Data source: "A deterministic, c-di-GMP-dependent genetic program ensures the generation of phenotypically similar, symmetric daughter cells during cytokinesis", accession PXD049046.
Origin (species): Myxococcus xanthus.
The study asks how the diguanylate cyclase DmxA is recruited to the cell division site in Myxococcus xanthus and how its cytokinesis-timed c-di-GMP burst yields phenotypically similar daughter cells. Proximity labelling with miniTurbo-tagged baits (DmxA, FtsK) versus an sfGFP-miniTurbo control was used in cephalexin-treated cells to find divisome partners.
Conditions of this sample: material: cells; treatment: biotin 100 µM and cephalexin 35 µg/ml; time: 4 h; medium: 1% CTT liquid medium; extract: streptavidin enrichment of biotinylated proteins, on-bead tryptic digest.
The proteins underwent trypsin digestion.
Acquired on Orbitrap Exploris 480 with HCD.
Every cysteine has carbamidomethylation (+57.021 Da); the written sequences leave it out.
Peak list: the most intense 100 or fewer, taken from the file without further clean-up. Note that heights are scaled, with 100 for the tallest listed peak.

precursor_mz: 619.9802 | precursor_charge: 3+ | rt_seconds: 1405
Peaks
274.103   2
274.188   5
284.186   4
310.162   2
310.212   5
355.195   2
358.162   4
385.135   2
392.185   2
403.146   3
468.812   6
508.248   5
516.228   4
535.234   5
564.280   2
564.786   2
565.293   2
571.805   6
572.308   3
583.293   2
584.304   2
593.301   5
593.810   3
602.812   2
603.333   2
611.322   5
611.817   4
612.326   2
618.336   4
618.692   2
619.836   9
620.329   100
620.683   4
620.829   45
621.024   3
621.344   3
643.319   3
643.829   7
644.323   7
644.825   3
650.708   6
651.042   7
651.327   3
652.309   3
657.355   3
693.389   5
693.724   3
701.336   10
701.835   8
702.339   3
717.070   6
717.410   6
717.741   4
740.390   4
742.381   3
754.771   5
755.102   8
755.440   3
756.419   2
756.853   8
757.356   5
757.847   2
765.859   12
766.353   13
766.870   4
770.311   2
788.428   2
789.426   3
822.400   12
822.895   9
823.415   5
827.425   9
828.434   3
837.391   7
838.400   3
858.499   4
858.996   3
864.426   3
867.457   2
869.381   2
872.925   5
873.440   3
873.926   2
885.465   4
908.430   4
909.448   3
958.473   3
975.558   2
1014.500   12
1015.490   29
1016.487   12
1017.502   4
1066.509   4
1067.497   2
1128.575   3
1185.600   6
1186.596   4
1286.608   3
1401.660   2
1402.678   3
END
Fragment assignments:
| m/z | ion |
|---|---|
| 603.33 | y(5) |
| 740.39 | y(6) |
| 827.43 | y(7) |
| 958.47 | y(8) |
| 1015.49 | y(9) |
| 508.25 | y(9)++ |
| 1128.58 | y(10) |
| 564.79 | y(10)++ |
| 1185.60 | y(11) |
| 593.30 | y(11)++ |
| 643.83 | y(12)++ |
| 1401.66 | y(13) |
| 701.34 | y(13)++ |
| 765.86 | y(14)++ |
| 822.40 | y(15)++ |
| 872.93 | y(16)++ |
| 584.30 | y(11)-H2O++ |
| 756.85 | y(14)-H2O++ |
| 864.43 | y(16)-NH3++ |
| 310.21 | b(3)-H2O |
| 274.10 | DTG internal |
| 358.16 | IED internal |
| 403.15 | EDTG internal |
| 565.29 | y(10)++ 13C |
| 701.84 | y(13)++ 13C |
| 702.34 | y(13)++ 13C2 |
| 757.36 | y(14)-H2O++ 13C |
| 766.35 | y(14)++ 13C |
| 822.90 | y(15)++ 13C |
| 828.43 | y(7) 13C |
| 1016.49 | y(9) 13C |
| 1186.60 | y(11) 13C |
Candidates:
- LTIEDTGIGMSHDELVK (confidence 99%)
Formula: C79H132N20O29S
Theoretical neutral mass: 1856.9190 Da
Precursor error: -0.1 ppm
Intensity explained: 34%
Source protein: Chaperone protein HtpG (htpG, Q1CZI7)
Protein positions: 81-97
Species: Myxococcus xanthus
Peptide ends: one end was not made by the enzyme
Residues the ladder does not order: D13-K17